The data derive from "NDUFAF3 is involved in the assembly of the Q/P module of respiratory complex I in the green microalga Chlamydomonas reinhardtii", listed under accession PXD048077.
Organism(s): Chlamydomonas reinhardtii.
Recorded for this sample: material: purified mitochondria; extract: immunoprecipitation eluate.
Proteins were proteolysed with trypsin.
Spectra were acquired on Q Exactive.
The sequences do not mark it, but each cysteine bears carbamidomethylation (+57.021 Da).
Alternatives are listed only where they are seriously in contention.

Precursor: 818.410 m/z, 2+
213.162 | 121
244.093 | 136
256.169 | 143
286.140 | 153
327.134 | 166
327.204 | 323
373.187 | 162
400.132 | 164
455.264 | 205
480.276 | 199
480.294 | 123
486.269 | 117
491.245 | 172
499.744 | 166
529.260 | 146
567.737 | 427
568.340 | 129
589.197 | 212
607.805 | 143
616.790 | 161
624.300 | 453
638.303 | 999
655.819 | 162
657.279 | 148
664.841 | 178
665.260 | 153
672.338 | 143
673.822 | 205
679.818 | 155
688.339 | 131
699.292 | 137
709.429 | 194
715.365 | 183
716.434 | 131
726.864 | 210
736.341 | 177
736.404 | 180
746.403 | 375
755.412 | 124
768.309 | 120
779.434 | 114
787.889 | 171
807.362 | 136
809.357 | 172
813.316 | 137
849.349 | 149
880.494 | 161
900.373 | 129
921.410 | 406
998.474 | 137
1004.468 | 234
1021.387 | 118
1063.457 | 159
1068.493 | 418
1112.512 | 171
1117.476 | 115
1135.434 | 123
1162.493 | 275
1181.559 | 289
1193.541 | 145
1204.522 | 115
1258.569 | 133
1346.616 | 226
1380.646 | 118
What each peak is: 736.341 [y6], 807.362 [y7], 921.410 [y8], 1068.493 [y9], 1181.559 [y10], 1380.646 [y12], 256.169 [b3], 327.204 [b4], 455.264 [b5], 568.340 [b6]
Best candidate: ALAAQLFNAEDAM(ox)VR, 99%
Modified residues: oxidation on M13
Chemical formula: C70H114N20O23S
Intensity explained: 19%
Cleavages seen: 7 of 14
Protein: Clp R domain-containing protein (CHLRE_11g467575v5, A0A2K3D7B7)
Species: Chlamydomonas reinhardtii
Neutral mass: 1634.805 Da
Residues the ladder does not order: A1-A3, E10-R15